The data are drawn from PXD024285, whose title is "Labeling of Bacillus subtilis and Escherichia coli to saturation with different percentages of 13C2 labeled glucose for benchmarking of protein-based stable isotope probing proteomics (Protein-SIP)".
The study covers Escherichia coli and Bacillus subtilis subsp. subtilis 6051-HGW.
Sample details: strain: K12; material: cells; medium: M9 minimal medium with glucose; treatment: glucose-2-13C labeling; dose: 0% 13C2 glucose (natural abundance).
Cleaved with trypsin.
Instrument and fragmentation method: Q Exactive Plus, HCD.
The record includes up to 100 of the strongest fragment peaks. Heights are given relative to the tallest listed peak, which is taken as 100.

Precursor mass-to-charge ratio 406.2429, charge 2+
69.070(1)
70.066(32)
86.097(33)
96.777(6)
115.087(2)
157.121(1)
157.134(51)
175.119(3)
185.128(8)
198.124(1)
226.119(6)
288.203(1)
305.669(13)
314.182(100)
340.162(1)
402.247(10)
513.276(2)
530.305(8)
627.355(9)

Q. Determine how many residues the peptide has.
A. It has 7 residues.

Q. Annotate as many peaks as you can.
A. y1 +R at 175.119; y2 +L at 288.203; y4 +NQ at 530.305; y5 +P at 627.355; y5++ at 314.182; b2 +AI at 185.128; y4-NH3 at 513.276; y5-NH3++ at 305.669; a2 at 157.134; internal-PNQ at 340.162; imm. P at 70.066; imm. L/I at 86.097

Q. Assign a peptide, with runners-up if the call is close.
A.
#1 AIPNQLR (prob. 95%)